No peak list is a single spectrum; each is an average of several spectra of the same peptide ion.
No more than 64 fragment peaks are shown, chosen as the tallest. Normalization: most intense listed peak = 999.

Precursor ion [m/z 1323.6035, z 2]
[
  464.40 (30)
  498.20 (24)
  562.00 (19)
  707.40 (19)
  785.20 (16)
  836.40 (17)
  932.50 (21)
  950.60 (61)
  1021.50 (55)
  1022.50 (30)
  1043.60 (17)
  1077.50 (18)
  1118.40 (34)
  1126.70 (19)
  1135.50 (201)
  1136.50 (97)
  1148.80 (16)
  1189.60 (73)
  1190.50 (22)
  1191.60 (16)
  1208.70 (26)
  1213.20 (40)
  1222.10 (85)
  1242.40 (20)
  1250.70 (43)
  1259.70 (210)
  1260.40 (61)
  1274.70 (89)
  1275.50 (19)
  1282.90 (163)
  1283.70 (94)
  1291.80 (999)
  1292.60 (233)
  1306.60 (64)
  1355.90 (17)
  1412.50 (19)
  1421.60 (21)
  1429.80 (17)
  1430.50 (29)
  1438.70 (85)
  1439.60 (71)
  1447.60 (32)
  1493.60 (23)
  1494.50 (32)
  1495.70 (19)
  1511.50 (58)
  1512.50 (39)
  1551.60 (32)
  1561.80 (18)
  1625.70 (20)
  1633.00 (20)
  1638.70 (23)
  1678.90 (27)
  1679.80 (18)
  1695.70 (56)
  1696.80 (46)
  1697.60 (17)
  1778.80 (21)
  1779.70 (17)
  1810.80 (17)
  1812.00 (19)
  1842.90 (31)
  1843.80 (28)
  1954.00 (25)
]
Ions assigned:
m/z 464.40: y_4+
m/z 707.40: y_6+
m/z 836.40: y_7+
m/z 950.60: y_8+
m/z 1021.50: y_9+
m/z 1135.50: y_10+
m/z 1291.80: y_12+
m/z 1438.70: y_13+
m/z 1551.60: y_14+
m/z 1638.70: y_15+
m/z 1695.70: y_16+
m/z 1842.90: y_17+
m/z 1208.70: b_11+
m/z 1511.50: b_14+
m/z 1625.70: b_15+
m/z 1810.80: b_17+
m/z 932.50: y_8-H2O+
m/z 1118.40: y_10-NH3+
m/z 1274.70: y_12-NH3+
m/z 1421.60: y_13-NH3+
m/z 1954.00: y_18-NH3+
m/z 1077.50: b_10-H2O+
m/z 1493.60: b_14-H2O+
m/z 1494.50: b_14-NH3+
m/z 1022.50: y_9+ M+1
m/z 1136.50: y_10+ M+1
m/z 1275.50: y_12-NH3+ M+1
m/z 1439.60: y_13+ M+1
m/z 1495.70: b_14-NH3+ M+1
m/z 1512.50: b_14+ M+1
m/z 1812.00: b_17+ M+1
m/z 1843.80: y_17+ M+1
Candidates:
1) FGPM(+15.99)INQM(+15.99)GSIM(+15.99)GVNANEQDLFGK [99%]
Mods: oxidation on M4, oxidation on M8 and oxidation on M12
Molecular formula: C112H176N30O38S3
Calculated mass: 2645.1924 Da
Share of listed intensity explained: 60%
From protein: ATPase get3 (get3, Q9P7F8)
Protein's organism: Schizosaccharomyces pombe

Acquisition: organism=Schizosaccharomyces pombe. Note that fragmentation was by CID. Fragment tolerance: 0.5 m/z.